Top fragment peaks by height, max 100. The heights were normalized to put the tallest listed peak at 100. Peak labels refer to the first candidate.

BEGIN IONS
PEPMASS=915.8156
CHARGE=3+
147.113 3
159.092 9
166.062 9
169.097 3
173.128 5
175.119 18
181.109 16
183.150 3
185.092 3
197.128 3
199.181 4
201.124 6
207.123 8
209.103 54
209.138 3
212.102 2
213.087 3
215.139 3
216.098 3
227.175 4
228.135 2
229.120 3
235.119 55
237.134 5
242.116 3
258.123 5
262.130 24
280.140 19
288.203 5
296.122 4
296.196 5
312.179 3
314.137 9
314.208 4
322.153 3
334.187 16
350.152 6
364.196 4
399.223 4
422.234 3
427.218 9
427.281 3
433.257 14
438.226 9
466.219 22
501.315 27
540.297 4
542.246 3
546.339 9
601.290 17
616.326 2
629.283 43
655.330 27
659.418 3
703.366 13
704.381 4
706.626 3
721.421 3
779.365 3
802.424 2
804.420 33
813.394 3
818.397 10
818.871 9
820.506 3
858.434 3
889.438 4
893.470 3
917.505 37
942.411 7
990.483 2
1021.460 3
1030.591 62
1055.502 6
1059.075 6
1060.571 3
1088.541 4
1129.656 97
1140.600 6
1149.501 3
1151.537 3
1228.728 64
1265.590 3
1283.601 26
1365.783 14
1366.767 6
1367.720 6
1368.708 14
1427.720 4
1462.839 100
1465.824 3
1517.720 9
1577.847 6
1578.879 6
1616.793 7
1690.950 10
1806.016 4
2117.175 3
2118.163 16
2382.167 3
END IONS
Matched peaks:
175.119: y1
288.203: y2
501.315: y4
703.366: y6
804.420: y7
917.505: y8
1030.591: y9
1129.656: y10
1228.728: y11
1365.783: y12
1462.839: y13
1690.950: y15
2117.175: y19
1059.075: y19^2
209.103: b2
280.140: b3
466.219: b4
629.283: b5
942.411: b8
1055.502: b9
1283.601: b11
1517.720: b13
1616.793: b14
858.434: b15^2
262.130: b3-18
1265.590: b11-18
181.109: a2
438.226: a4
601.290: a5
185.092: internal PS
197.128: internal LT-18
199.181: internal IL-28
201.124: internal LD-28
207.123: internal PH-28
209.138: internal HV-28
213.087: internal DP
215.139: internal LT
227.175: internal IL
229.120: internal LD
235.119: internal PH
237.134: internal HV
258.123: internal AW
296.122: internal PSE-18
314.137: internal PSE
322.153: internal WY-28
334.187: internal PHV
350.152: internal WY
427.218: internal PSEI
433.257: internal PHVV
546.339: internal PHVVL
655.330: internal PSEILD
159.092: imm W
Candidates:
1. HAAWYPSEILDPHVVLLTSDNVIR | 99%
Modified residues: none | Elemental formula: C126H193N33O36 | Precursor error: -1.3 ppm | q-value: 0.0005 | Source protein: Nuclear pore complex protein Nup88 (NUP88, Q99567) | Location: 175-198 | Observed mass: 2744.425 Da | Order taken from the database: H1-A2, P6-E8, L10-D11, S19-D20, N21-V22

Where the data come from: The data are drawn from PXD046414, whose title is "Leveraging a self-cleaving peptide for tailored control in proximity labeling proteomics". Taxonomy: Homo sapiens. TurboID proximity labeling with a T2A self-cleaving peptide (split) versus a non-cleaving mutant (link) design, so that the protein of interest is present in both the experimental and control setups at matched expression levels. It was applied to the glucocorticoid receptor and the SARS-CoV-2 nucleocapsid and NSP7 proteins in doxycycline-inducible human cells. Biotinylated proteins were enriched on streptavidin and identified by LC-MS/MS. Sample details: material: cells; extract: streptavidin pull-down of biotinylated proteins. The protease here was trypsin. Instrument of acquisition: Q Exactive HF. Processing: isotope clusters collapsed and converted to charge 1; other peaks left as measured.